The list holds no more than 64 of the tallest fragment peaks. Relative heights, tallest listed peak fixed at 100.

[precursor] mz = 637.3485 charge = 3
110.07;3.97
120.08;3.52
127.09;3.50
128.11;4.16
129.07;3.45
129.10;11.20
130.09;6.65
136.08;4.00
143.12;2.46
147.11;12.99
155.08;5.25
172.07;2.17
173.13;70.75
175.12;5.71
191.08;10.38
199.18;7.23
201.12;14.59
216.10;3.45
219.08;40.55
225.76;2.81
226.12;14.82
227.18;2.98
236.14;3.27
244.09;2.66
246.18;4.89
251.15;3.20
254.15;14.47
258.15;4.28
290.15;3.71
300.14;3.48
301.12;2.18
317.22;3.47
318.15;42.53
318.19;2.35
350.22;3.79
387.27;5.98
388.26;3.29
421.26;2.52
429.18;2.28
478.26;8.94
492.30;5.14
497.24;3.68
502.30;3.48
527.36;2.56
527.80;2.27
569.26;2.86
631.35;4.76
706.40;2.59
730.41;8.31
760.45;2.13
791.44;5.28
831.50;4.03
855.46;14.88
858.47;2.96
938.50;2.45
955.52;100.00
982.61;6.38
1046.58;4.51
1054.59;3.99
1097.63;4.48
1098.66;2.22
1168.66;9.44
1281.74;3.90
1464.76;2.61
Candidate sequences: {"TVGAGNEIADGERLPLAVK": 0.99}
Mods: none
Formula: C82H140N24O28
Calculated mass: 1909.0269 Da
Explained intensity: 33%
Precursor neutral mass: 1909.024 Da
Fragment matches:
129.10: y1-H2O
130.09: y1-NH3
147.11: y1
173.13: a2
201.12: b2
244.09: int ADG
246.18: y2
258.15: b3
301.12: int GNE
317.22: y3
527.36: y5
631.35: precursor-H2O+++
791.44: y15++
855.46: y17++
982.61: y9
1097.63: y10
1168.66: y11
1281.74: y12
Likely interfering peptide: M[+15.9949]AVPQVEDIVR/2 at m/z 636.83, with y1 175.12, b2 219.08, b3 318.15, y3 387.27, y4 502.30, y6 730.41, y7 858.47, y8 955.52, y9 1054.59

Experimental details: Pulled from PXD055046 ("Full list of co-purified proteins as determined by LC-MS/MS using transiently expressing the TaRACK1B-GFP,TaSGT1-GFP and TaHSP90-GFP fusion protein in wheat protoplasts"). Species of origin: Triticum aestivum. The digestion used trypsin. Fragmentation by HCD.